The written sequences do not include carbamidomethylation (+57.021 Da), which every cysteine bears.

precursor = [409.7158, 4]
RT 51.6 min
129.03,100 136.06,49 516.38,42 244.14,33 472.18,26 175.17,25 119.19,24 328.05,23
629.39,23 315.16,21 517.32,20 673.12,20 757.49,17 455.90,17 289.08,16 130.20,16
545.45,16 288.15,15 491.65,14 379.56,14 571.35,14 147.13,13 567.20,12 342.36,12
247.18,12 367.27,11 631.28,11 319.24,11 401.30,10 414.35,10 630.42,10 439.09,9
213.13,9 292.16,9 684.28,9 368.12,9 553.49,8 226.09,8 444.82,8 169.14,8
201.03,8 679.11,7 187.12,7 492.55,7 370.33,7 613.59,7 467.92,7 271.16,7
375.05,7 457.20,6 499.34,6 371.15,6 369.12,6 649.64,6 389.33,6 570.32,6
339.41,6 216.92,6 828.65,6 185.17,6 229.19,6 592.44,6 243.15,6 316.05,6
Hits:
- YKPDDEMKIDLLR - 99%
PTMs: none
Calculated monoisotopic mass: 1634.8338 Da
Share of listed intensity explained: 33%
Backbone bonds with an ion: 9 of 12
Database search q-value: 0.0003
Neutral mass: 1634.834 Da
Stretches of unproven order: Y1-K2, D4-E6
Labelled peaks:
* 136.06 = Y immonium
* 516.38 = y4
* 175.17 = y1
* 629.39 = y5
* 315.16 = y5++
* 673.12 = y11++
* 757.49 = y6
* 288.15 = y2
* 379.56 = y6++
* 401.30 = y3
* 630.42 = y5 isotope
* 292.16 = b2
* 444.82 = y7++
* 370.33 = y6-H2O++
* 271.16 = y2-NH3
* 499.34 = y4-NH3
* 389.33 = b3

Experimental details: Material from Methylorubrum extorquens PA1 was analysed. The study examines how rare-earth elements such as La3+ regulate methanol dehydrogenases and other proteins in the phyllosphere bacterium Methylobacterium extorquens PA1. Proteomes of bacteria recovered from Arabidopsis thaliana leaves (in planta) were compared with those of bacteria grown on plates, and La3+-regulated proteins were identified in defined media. Sample details: strain: PA1; material: bacterial cells. The proteins underwent trypsin digestion. The peptide ions were fragmented by HCD; the mass spectrometer was Orbitrap Fusion. Expect fragment mass errors of up to 0.5 m/z.